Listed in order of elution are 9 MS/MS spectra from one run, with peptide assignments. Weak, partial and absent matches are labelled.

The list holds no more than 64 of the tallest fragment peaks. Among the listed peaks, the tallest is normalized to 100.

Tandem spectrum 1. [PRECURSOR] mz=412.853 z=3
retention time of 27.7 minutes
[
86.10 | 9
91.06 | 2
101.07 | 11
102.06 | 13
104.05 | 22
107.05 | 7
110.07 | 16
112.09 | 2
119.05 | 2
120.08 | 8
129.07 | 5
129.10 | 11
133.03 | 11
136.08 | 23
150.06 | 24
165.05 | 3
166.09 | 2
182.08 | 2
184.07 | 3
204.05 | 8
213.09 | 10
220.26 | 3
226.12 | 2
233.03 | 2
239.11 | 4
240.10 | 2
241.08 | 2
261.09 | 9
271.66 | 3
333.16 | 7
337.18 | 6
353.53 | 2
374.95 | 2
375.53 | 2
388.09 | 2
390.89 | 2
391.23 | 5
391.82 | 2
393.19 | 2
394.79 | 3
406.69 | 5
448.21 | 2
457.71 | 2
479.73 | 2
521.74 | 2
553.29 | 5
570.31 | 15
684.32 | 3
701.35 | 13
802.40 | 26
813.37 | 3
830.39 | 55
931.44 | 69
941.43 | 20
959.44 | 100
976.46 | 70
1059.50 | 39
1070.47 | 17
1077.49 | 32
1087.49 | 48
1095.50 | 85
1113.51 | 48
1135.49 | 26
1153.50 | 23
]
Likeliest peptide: unassigned
Observed mass: 1235.537 Da

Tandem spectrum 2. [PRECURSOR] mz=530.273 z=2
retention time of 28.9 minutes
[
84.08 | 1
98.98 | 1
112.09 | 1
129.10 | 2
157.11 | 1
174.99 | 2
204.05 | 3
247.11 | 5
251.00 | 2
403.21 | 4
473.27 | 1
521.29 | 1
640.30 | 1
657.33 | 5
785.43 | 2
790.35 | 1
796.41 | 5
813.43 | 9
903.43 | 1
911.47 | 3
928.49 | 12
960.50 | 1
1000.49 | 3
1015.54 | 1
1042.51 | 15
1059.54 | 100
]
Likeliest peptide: RLNSADPMR
Match confidence: 45%
Lower-ranked matches: RLNSAPDMR - 20%; anything else - 35%
Observed mass: 1058.531 Da
Annotation (top candidate): imm. R-NH3 at 112.09, y1-H2O at 157.11, y3 at 403.21, b6-NH3 at 640.30, b6 at 657.33, y7 at 790.35, y8 at 903.43, p at 1059.54

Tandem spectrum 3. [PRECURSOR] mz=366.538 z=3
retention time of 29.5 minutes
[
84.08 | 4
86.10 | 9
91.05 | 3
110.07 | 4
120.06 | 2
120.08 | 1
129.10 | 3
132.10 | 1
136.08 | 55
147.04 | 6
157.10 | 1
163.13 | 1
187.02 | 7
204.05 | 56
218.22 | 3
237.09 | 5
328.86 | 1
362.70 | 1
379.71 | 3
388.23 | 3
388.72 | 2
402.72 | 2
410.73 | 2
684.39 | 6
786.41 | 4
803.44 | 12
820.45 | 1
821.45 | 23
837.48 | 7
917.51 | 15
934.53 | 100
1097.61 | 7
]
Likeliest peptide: YPNARRAHL
Match confidence: 90%
Lower-ranked matches: none
Observed mass: 1096.592 Da
Annotation: imm. L/I at 86.10, imm. H at 110.07, y1 at 132.10, imm. Y at 136.08, b6++ at 379.71, y7-NH3++ at 410.73, y7-NH3 at 820.45, y7 at 837.48, y8-NH3 at 917.51, y8 at 934.53

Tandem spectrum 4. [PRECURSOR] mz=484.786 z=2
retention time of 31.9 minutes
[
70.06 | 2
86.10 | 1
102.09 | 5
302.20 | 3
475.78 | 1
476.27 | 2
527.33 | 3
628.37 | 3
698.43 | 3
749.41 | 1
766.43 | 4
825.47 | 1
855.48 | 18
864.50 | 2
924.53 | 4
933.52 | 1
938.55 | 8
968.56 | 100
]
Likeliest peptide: LRGDPARAL
Match confidence: 70%
Lower-ranked matches: anything else - 30%
Observed mass: 967.557 Da
Annotation: imm. P at 70.06, imm. L/I at 86.10, p-H2O++ at 475.78, p-NH3++ at 476.27, y5 at 527.33, b7-NH3 at 749.41, b7 at 766.43, y8 at 855.48, p at 968.56

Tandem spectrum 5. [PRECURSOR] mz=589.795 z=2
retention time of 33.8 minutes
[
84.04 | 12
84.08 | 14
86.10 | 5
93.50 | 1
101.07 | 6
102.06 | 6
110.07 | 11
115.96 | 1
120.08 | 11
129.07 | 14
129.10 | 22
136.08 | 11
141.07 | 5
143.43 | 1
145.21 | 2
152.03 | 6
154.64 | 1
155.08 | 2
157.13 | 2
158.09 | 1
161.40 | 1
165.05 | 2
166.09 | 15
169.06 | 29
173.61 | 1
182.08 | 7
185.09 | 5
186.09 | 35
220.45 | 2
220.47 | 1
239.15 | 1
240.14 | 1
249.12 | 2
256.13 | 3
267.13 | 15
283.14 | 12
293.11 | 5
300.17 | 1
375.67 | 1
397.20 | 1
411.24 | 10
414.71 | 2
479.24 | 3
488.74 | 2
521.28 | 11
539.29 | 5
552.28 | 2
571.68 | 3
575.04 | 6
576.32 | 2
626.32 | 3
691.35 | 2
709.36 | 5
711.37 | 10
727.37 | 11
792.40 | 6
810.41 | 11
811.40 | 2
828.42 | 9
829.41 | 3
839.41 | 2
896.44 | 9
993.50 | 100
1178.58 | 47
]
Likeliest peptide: GQPGQKQSTTF
Match confidence: 95%
Lower-ranked matches: none
Observed mass: 1177.575 Da
Annotation: imm. Q-NH3 at 84.04, imm. K-NH3 at 84.08, imm. Q at 101.07, imm. F at 120.08, internal PG at 155.08, a2 at 158.09, y1 at 166.09, b2-NH3 at 169.06, b2 at 186.09, y2-H2O at 249.12, y2 at 267.13, b3 at 283.14, b8-H2O++ at 397.20, internal PGQK at 411.24, y9-NH3++ at 488.74, internal PGQKQ at 539.29, y10-H2O++ at 552.28, internal PGQKQS at 626.32, y6 at 711.37, b8 at 811.40, y8 at 896.44, y9 at 993.50, p at 1178.58

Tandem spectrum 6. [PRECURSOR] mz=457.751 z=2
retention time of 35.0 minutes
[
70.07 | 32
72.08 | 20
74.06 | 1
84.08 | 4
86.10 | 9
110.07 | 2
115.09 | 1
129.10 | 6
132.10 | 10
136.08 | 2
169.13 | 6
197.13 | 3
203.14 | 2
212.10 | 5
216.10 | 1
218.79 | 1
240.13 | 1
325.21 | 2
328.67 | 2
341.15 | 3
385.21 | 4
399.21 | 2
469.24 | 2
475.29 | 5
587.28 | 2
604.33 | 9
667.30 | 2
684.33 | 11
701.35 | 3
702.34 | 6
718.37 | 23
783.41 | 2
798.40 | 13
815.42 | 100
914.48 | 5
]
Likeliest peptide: VPDSERVI
Match confidence: 80%
Lower-ranked matches: anything else - 20%
Observed mass: 913.487 Da
Annotation: imm. P at 70.07, imm. V at 72.08, imm. L/I at 86.10, y1 at 132.10, a2 at 169.13, b2 at 197.13, y7-H2O++ at 399.21, b6-NH3 at 667.30, b6 at 684.33, y6-NH3 at 701.35, y6 at 718.37, b7 at 783.41, y7-NH3 at 798.40, y7 at 815.42

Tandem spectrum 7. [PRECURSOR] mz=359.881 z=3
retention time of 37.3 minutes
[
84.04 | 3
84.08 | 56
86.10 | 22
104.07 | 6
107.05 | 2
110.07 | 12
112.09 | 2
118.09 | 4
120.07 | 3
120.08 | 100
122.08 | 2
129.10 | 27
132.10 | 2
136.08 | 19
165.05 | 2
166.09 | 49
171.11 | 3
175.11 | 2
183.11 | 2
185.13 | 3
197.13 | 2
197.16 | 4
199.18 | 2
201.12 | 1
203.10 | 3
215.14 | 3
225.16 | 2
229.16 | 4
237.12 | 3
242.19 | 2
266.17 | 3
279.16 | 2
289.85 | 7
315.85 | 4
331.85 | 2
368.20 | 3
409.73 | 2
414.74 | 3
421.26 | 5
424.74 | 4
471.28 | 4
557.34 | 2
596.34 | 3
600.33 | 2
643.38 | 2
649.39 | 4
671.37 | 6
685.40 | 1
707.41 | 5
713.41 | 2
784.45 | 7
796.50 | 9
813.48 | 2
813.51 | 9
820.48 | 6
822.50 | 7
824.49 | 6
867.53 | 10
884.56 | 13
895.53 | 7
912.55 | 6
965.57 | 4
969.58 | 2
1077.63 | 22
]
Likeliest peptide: KLKDKEVAF
Match confidence: 55%
Lower-ranked matches: anything else - 45%
Observed mass: 1076.621 Da
Annotation: imm. E-H2O at 84.04, imm. K-NH3 at 84.08, imm. L/I at 86.10, imm. F at 120.08, y1 at 166.09, b2-NH3 at 225.16, y2 at 237.12, b2 at 242.19, y7-H2O++ at 409.73, b7++ at 421.26, b7-NH3 at 824.49, a8 at 884.56, b8-NH3 at 895.53, b8 at 912.55, p at 1077.63

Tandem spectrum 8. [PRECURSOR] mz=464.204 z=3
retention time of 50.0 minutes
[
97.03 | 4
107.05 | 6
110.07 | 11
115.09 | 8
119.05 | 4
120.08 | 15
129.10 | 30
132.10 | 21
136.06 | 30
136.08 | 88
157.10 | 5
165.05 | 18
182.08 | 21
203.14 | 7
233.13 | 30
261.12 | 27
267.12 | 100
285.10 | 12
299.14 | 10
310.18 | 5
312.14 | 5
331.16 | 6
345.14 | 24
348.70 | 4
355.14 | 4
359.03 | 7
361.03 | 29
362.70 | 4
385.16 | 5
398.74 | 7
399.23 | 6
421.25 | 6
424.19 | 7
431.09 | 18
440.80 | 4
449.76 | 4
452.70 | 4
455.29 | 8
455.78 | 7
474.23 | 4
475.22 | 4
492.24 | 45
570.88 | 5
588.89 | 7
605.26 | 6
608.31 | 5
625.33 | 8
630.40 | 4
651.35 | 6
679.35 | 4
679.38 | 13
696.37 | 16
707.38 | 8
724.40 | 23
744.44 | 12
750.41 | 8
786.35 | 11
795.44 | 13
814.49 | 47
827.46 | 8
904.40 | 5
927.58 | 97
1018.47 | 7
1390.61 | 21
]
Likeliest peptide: unassigned
Observed mass: 1389.590 Da

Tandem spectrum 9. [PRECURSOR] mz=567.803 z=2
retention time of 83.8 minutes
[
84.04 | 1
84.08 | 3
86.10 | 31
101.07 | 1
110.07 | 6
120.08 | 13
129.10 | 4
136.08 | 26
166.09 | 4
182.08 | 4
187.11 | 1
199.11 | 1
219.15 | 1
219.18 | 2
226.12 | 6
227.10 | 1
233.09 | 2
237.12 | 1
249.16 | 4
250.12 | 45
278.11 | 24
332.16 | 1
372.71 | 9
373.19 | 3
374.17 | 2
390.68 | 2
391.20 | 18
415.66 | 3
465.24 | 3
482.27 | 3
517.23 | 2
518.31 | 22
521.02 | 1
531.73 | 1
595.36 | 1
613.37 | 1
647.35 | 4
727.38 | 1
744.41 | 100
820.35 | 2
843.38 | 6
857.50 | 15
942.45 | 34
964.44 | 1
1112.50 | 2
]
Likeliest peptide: NYIPEVRIM
Match confidence: 90%
Lower-ranked matches: none
Observed mass: 1133.591 Da
Annotation: imm. E-H2O at 84.04, imm. L/I at 86.10, imm. Y at 136.08, internal PE-CO at 199.11, internal PE at 227.10, a2 at 250.12, b2 at 278.11, y6++ at 372.71, b3-H2O at 373.19, b3-NH3 at 374.17, b3 at 391.20, internal PEVR at 482.27, y4 at 518.31, internal PEVRI at 595.36, y5 at 647.35, y6-NH3 at 727.38, y6 at 744.41, y7 at 857.50

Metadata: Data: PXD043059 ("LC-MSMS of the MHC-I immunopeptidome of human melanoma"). The biological material was derived from Homo sapiens. The sample: extract: MHC class I immunoprecipitated peptides. Undigested sample; no protease applied. For these measurements the instrument was orbitrap.